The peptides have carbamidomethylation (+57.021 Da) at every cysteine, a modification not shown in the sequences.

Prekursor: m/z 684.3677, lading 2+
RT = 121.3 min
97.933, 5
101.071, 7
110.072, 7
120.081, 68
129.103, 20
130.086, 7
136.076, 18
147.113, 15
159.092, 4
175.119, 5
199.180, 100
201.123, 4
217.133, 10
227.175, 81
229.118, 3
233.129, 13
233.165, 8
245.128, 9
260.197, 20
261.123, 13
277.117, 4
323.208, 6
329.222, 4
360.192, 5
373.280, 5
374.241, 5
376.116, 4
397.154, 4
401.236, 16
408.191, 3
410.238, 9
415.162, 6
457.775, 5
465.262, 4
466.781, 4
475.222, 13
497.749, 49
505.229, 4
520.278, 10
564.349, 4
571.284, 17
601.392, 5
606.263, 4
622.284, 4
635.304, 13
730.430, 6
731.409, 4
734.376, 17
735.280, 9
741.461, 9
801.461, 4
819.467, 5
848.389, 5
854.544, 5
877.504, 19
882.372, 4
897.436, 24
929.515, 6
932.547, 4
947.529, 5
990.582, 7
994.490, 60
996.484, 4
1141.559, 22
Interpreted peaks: 120.081 Imm-F, 129.103 y(1)-H2O, 130.086 y(1)-NH3, 136.076 Imm-Y, 147.113 y(1), 199.180 a(2), 217.133 internal FP-CO, 227.175 b(2), 233.129 internal PY-CO, 245.128 internal FP, 260.197 y(2), 261.123 internal PY, 360.192 internal PYV, 374.241 b(3), 376.116 internal DME, 408.191 internal FPY, 475.222 internal PYVD, 497.749 y(8)++, 520.278 y(4), 571.284 y(9)++, 606.263 internal PYVDM, 635.304 y(5), 734.376 y(6), 897.436 y(7), 994.490 y(8), 1141.559 y(9)
Ranking: {"LIFPYVDMELK": 0.99}
Theoretical neutral mass: 1366.7207 Da
Precursor mass error: +0.1 ppm
Bonds covered: 8 of 10
Taxon: Nematostella vectensis
Residues the ladder does not order: M8-E9

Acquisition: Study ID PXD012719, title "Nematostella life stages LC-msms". Organism of origin: Nematostella vectensis. Protein cleavage by trypsin. Spectra were recorded on Q Exactive using HCD fragmentation.